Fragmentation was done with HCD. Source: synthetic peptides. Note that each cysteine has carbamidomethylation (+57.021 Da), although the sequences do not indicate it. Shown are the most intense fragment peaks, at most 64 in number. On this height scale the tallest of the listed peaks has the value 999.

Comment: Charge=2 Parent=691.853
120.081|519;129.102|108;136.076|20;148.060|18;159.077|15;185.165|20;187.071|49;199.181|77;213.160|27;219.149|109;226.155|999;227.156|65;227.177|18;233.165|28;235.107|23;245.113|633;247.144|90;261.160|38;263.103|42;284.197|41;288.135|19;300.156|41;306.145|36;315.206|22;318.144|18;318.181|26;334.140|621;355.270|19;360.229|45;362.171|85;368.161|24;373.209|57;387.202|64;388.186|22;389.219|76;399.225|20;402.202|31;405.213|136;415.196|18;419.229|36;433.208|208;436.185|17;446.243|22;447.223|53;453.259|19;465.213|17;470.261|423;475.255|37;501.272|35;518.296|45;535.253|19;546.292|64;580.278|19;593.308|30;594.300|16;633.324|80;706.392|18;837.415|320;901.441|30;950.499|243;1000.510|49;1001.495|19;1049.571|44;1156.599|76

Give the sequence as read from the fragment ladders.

The precursor ion (m/z 691.853, charge 2+) has a neutral mass of 1381.691 Da.

Reading the y ions from the C-terminus, with water plus a proton (19.018) as the start:
y1 148.060: +129.042 = E
y2 245.113: +97.053 = P
y3 373.209: +128.096 = K
y4 470.261: +97.052 = P
y5 633.324: +163.063 = Y
y7 837.415: +204.091 = a gap that fits F + G (order open)
y8 950.499: +113.084 = L/I
y9 1049.571: +99.072 = V
Last y -> MH+ (whole peptide): 333.13 = a gap that fits M(+15.99) + W (order open)

b series, reading in from the N-terminus, initial value a proton (1.007):
b? 187.071: +186.064 = a gap that fits W, or A + D, or E + G (order open)
b? 334.140: +147.069 = F
b? 433.208: +99.068 = V
b? 546.292: +113.084 = L/I

The steps fix {186.064}FVL{204.091}YPKPE, where a mass stands for residues that they leave open. Mass does not tell L from I, so L stands for either.

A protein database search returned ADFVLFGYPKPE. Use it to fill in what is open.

Gap 186.064 -> AD (186.064)
Gap 204.091 -> FG (204.090)
Whole peptide: calculated 1381.692 Da, measured 1381.691.

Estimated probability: 99%
Interpreted peaks: y1 +E 148.060 | y2 +P 245.113 | y3 +K 373.209 | y4 +P 470.261 | y5 +Y 633.324 | y7 +FG 837.415 | y8 +L 950.499 | y9 +V 1049.571 | b2 +AD 187.071 | b3 +F 334.140 | b4 +V 433.208 | b5 +L 546.292 | b4-H2O 415.196 | a2 159.077 | a3 306.145 | a4 405.213 | a5 518.296 | VL-CO internal 185.165 | VL internal 213.160 | FV-CO internal 219.149 | PK internal 226.155 | LF-CO internal 233.165 | DF-CO internal 235.107 | FV internal 247.144 | LF internal 261.160 | DF internal 263.103 | GYP internal 318.144 | LFG internal 318.181 | FVL internal 360.229 | DFV internal 362.171 | FGY internal 368.161 | YPK internal 389.219 | GYPK internal 446.243 | FGYP internal 465.213 | DFVL internal 475.255 | imm F 120.081 | imm Y 136.076 | PK internal 13C 227.156